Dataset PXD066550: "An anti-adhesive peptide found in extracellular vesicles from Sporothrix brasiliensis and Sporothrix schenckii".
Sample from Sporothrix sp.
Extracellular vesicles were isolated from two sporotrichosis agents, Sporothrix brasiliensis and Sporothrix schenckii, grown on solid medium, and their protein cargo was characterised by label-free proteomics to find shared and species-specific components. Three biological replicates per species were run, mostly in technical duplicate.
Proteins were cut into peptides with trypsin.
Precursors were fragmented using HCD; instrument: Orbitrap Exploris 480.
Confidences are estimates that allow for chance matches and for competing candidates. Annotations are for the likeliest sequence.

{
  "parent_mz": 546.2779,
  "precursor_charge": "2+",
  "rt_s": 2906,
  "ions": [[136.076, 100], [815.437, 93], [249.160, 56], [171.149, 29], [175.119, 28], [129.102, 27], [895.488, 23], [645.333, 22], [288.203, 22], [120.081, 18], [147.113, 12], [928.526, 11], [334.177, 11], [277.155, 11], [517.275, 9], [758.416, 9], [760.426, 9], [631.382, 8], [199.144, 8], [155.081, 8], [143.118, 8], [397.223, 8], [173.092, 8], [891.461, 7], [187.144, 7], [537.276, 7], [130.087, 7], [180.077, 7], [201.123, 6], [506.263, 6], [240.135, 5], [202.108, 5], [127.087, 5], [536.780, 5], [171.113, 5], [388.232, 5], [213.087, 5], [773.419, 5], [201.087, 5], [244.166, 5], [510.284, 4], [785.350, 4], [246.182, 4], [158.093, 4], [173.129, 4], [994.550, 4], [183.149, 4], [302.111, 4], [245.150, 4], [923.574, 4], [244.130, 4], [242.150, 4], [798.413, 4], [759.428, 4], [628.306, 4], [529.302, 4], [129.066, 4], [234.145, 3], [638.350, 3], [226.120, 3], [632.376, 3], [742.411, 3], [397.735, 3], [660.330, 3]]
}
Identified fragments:
m/z 175.12: y1
m/z 288.20: y2
m/z 631.38: y5
m/z 760.43: y6
m/z 891.46: y7
m/z 201.09: b2
m/z 158.09: y1-17
m/z 742.41: y6-18
m/z 173.09: a2
Leading candidate: EAMETELIR (0.90)
Mods: none
Theoretical neutral mass: 1090.5329 Da
Precursor error: +7.7 ppm
Intensity explained: 13%
Bond coverage: 5 of 8
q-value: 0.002